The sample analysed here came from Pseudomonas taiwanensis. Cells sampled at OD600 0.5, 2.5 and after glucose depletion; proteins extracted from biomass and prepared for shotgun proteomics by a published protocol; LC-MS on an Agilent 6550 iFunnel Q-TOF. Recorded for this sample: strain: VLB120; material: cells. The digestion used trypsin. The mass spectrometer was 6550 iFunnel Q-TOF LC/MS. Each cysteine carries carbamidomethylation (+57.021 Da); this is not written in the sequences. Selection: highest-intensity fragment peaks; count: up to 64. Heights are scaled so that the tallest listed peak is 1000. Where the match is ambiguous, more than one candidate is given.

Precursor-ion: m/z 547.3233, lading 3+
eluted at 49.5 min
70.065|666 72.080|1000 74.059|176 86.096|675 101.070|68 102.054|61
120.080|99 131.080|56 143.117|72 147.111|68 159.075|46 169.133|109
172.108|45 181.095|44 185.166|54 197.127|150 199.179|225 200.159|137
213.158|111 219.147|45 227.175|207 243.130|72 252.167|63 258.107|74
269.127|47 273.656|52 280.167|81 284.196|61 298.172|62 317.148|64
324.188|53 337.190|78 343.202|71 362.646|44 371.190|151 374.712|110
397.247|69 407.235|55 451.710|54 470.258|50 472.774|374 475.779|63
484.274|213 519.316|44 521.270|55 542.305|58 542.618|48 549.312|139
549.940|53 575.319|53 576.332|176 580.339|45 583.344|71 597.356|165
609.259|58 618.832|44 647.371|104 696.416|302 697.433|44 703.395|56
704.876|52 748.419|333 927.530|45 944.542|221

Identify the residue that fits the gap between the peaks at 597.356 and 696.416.
With a residue mass of 99.068, valine (V) matches the gap of 99.060.

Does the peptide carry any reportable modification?
No modification to report.

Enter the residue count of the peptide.
17 residues.

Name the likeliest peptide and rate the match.
LLGAEIVPVTAGTGTLK 99%

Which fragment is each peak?
70.065 [imm P]; 72.080 [imm V]; 74.059 [y1²⁺]; 86.096 [imm L/I]; 102.054 [imm E]; 131.080 [int(GT-CO)]; 147.111 [y1]; 159.075 [int(GT)]; 169.133 [int(VP-CO)]; 185.166 [int(IV-CO)]; 197.127 [int(VP)]; 199.179 [a2]; 213.158 [int(IV)]; 227.175 [b2]; 258.107 [int(GAE)]; 284.196 [b3]; 324.188 [y7²⁺]; 371.190 [int(LGAE)]; 374.712 [y8²⁺]; 472.774 [y10²⁺]; 484.274 [b5]; 519.316 [y5]; 576.332 [y6]; 597.356 [b6]; 647.371 [y7]; 696.416 [b7]; 748.419 [y8]; 944.542 [y10]

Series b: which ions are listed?
b2, b3, b5, b6 and b7.